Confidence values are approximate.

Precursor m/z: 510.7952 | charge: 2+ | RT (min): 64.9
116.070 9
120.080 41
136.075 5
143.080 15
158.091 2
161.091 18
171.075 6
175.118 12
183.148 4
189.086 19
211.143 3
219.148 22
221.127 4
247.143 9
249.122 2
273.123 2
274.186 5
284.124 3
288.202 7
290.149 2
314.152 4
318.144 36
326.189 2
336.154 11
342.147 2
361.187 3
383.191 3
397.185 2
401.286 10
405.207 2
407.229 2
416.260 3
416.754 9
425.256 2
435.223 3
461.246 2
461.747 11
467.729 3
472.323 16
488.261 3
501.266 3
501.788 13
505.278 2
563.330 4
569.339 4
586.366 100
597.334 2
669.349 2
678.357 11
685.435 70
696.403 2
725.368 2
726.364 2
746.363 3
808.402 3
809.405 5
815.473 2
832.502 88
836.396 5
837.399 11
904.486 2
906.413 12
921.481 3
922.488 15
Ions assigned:
m/z 175.118: y1 +R
m/z 288.202: y2 +L
m/z 401.286: y3 +L
m/z 472.323: y4 +A
m/z 586.366: y5 +N
m/z 685.435: y6 +V
m/z 832.502: y7 +F
m/z 416.754: y7²⁺
m/z 189.086: b2 +ST
m/z 336.154: b3 +F
m/z 435.223: b4 +V
m/z 158.091: y1-NH3
m/z 569.339: y5-NH3
m/z 815.473: y7-NH3
m/z 171.075: b2-H2O
m/z 318.144: b3-H2O
m/z 161.091: a2
m/z 407.229: a4
m/z 501.788: parent-H2O²⁺
m/z 219.148: internal FV-CO
m/z 221.127: internal TF-CO
m/z 247.143: internal FV
m/z 249.122: internal TF
m/z 361.187: internal FVN
m/z 120.080: imm(F)
Match: STFVNALLR
Assignment confidence: 99%
Mods: none
Molecular formula: C46H77N13O13
Theoretical neutral mass: 1019.5764 Da
Bond coverage: 7 of 8
Residues whose order the peaks leave open: S1-T2

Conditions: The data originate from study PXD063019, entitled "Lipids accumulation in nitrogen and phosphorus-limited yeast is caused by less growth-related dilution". The study covers Yarrowia lipolytica and Rhodotorula toruloides. Conditions of this sample: strain: IFO0880; material: cells; method: label-free data-dependent acquisition, Orbitrap Fusion Lumos. Proteins were cut into peptides with trypsin. Peptides were fragmented with HCD.